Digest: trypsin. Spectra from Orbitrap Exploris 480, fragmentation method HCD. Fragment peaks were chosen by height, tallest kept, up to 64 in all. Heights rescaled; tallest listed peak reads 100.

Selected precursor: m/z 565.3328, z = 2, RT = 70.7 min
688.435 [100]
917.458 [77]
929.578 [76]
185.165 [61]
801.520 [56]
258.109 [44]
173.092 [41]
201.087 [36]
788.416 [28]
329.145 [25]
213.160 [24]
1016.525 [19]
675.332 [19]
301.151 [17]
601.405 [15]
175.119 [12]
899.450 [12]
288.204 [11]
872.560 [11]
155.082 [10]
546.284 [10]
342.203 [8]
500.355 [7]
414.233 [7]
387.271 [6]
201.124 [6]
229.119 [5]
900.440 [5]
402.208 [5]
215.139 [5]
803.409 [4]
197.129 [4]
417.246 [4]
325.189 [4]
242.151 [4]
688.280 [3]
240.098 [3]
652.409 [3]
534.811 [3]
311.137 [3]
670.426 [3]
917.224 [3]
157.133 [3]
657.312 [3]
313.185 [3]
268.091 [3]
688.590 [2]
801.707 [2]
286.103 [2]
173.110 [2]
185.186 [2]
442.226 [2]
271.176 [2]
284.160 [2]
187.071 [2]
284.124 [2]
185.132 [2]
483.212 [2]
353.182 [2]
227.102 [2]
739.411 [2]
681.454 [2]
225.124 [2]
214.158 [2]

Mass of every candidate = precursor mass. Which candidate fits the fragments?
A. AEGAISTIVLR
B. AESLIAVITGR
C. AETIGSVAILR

Select A (AEGAISTIVLR). Number of matched b and y ions: 13 for A, 3 for B and 4 for C.

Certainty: very strong
Explained peaks: 173.092 is a2 | 175.119 is y1 | 185.165 is internal-IV-CO | 187.071 is internal-EG | 197.129 is internal-TI-H2O | 201.087 is b2 | 201.124 is internal-IS | 213.160 is internal-IV | 215.139 is internal-TI | 240.098 is b3-H2O | 242.151 is internal-GAI | 258.109 is b3 | 271.176 is y2-NH3 | 288.204 is y2 | 301.151 is a4 | 311.137 is b4-H2O | 329.145 is b4 | 387.271 is y3 | 414.233 is a5 | 442.226 is b5 | 500.355 is y4 | 601.405 is y5 | 670.426 is y6-H2O | 688.435 is y6 | 801.520 is y7 | 872.560 is y8 | 929.578 is y9